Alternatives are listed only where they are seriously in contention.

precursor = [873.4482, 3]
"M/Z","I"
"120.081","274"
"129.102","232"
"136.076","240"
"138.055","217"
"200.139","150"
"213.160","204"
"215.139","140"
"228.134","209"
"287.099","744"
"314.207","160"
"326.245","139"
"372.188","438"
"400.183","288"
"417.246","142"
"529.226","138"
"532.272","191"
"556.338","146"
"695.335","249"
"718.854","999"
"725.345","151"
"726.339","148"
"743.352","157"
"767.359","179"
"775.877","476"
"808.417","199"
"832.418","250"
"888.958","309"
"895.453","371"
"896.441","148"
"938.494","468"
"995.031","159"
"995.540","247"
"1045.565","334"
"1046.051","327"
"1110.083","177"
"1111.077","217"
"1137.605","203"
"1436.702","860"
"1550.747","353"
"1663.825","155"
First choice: GDNLETLVLLNPSDKSLYDELRN (good, 90%)
Mods: none
Molecular formula: C113H184N30O41
Explained intensity: 73%
From protein: Microtubule-associated protein 1S (MAP1S, Q66K74)
Organism: Homo sapiens
Order not fixed by the main ion series: G1-N3, P12-N23
Peak annotations: 136.076 -> imm. Y; 200.139 -> internal-NL-CO; 213.160 -> internal-LV; 215.139 -> internal-TL; 228.134 -> internal-NL; 287.099 -> b3; 314.207 -> internal-TLV; 326.245 -> internal-LVL; 372.188 -> a4; 400.183 -> b4; 529.226 -> b5; 718.854 -> y12 2+; 725.345 -> b7-H2O; 743.352 -> b7; 767.359 -> y13-NH3 2+; 775.877 -> y13 2+; 832.418 -> y14 2+; 888.958 -> y15 2+; 938.494 -> y16 2+; 995.031 -> y17 2+; 995.540 -> y17 2+ iso1; 1045.565 -> y18 2+; 1110.083 -> y19 2+; 1436.702 -> y12; 1550.747 -> y13; 1663.825 -> y14

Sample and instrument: Sample source (organism): Homo sapiens. Sample details: strain: Jurkat; extract: K-GG peptide immunoprecipitation; method: SILAC triple labelling (light/medium/heavy), basic reversed-phase fractionation; fraction: basic reversed-phase fraction 6. Fragment ions were generated by HCD.